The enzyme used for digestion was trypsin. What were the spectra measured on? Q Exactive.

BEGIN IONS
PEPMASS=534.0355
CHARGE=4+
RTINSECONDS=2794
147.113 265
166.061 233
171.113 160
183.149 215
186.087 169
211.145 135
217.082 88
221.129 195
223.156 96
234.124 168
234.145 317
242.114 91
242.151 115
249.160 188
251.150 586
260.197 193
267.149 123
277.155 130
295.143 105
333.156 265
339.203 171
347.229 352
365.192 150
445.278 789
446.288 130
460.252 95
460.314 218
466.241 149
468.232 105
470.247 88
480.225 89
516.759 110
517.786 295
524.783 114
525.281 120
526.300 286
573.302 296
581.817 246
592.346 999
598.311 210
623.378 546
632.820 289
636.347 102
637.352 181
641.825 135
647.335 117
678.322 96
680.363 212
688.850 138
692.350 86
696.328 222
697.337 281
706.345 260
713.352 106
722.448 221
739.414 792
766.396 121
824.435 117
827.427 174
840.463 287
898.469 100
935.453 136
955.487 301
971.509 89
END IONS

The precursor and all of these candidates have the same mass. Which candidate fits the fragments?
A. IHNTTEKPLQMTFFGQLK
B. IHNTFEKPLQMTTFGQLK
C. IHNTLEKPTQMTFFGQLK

A, sequence IHNTTEKPLQMTFFGQLK. Count the b and y ions that match: 15 for A, 7 for B and 13 for C.

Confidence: 0.99
Labelled peaks: 592.35 -> y5; 739.41 -> y6; 445.28 -> y4; 251.15 -> b2; 573.30 -> b10-NH3²⁺; 517.79 -> b9²⁺; 840.46 -> y7; 147.11 -> y1; 333.16 -> int. FGQ; 581.82 -> b10²⁺; 696.33 -> b6; 183.15 -> int. PL-CO; 598.31 -> y10-NH3²⁺; 260.20 -> y2; 339.20 -> int. PLQ; 186.09 -> int. GQ; 365.19 -> b3; 466.24 -> b4; 688.85 -> b12-H2O²⁺; 211.15 -> int. PL; 446.29 -> y4 13C; 267.15 -> int. FF-CO; 647.34 -> b11²⁺; 824.44 -> b7; 242.15 -> int. LQ; 295.14 -> int. FF; 223.16 -> a2; 678.32 -> b6-H2O; 480.23 -> int. FFGQ; 971.51 -> y8; 470.25 -> int. PLQM